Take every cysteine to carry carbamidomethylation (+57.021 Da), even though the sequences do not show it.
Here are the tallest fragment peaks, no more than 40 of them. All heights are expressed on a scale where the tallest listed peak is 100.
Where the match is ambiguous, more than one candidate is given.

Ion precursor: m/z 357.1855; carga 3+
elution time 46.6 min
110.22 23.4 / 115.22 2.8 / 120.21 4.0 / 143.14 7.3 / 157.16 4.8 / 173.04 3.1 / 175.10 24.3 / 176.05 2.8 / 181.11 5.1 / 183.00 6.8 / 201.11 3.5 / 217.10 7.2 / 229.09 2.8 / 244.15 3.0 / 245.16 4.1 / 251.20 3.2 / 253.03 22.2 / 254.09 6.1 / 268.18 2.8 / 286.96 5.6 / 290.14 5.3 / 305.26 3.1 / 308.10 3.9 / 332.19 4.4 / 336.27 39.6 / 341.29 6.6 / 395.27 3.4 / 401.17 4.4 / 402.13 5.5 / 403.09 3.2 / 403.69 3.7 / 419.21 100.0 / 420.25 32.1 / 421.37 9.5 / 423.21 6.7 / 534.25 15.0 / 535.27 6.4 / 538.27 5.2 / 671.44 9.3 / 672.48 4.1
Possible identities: {"LDGLHDPFR": "99%"}
PTMs: none
Error: -0.5 ppm
Bond coverage: 5 of 8
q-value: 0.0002
From protein: Succinate dehydrogenase iron-sulfur subunit (sdhB, Q84FZ2)
Organism: Methylorubrum extorquens
Neutral mass: 1068.535 Da
Peak labels:
175.10,y1+
419.21,y3+
534.25,y4+
671.44,y5+
336.27,y5++
229.09,b2+
401.17,y3-H2O+
201.11,a2+
110.22,H immonium
120.21,F immonium
420.25,y3+ M+1
535.27,y4+ M+1
672.48,y5+ M+1

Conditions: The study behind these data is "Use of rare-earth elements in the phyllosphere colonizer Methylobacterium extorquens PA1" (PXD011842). Species of origin: Methylorubrum extorquens PA1. The sample: strain: PA1; material: bacterial cells. Digest: trypsin. Setup: Orbitrap Fusion, HCD. Expect fragment mass errors of up to 0.5 m/z.